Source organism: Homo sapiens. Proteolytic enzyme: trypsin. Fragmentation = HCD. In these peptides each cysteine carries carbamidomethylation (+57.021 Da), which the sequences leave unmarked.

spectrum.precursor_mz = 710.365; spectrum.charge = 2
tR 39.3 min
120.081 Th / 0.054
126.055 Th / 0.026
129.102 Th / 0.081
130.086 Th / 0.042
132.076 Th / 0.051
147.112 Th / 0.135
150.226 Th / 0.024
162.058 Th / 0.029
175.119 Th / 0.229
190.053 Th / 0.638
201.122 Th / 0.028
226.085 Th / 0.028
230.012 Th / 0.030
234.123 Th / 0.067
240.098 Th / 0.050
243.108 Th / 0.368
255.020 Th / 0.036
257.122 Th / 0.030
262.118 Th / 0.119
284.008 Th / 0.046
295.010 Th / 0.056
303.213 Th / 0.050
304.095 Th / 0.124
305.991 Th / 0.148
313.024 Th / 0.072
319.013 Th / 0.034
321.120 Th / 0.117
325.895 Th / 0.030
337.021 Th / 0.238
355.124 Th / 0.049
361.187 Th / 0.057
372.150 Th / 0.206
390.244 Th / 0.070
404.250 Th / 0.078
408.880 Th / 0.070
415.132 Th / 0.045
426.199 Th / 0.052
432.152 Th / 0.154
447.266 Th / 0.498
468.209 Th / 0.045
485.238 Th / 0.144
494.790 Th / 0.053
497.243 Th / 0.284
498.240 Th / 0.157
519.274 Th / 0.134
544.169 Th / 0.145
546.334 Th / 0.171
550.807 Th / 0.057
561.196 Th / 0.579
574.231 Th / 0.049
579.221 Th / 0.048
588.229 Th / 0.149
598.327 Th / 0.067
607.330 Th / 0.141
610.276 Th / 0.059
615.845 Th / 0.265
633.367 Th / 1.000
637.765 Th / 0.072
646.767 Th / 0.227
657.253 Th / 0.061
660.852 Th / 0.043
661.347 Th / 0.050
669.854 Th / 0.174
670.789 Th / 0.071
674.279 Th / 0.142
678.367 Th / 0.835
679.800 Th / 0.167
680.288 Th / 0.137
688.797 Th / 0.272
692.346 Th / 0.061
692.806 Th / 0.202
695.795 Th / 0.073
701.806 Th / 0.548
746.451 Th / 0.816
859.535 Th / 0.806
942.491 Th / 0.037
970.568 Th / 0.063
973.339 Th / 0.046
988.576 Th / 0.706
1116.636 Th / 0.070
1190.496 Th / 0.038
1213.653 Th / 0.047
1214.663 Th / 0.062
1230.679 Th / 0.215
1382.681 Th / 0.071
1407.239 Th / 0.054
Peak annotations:
175.119 → y(1)
303.213 → y(2)
390.244 → y(3)
447.266 → y(4)
546.334 → y(5)
633.367 → y(6)
746.451 → y(7)
859.535 → y(8)
988.576 → y(9)
494.790 → y(9)^2+
1116.636 → y(10)
1230.679 → y(11)
615.845 → y(11)^2+
190.053 → b(1)
304.095 → b(2)
432.152 → b(3)
561.196 → b(4)
674.279 → b(5)
970.568 → y(9)-H2O
1213.653 → y(11)-NH3
607.330 → y(11)-NH3^2+
240.098 → b(2)-CH4SO
415.132 → b(3)-NH3
544.169 → b(4)-NH3
657.253 → b(5)-NH3
162.058 → a(1)
678.367 → p-CH4SO^2+
201.122 → int(LS)
243.108 → int(NQ)
372.150 → int(NQE)
485.238 → int(NQEL)
1214.663 → y(11)-NH3 13C
Best hit: [Acetyl]-M[Oxidation]NQELLSVGSKR (0.99)
Molecular formula: C58H102N18O21S
Monoisotopic mass: 1418.7188 Da
Share of listed intensity explained: 63%
Bonds covered: 11 of 11
Protein's organism: Homo sapiens
Precursor neutral mass: 1418.715 Da
Order not shown by the fragments: none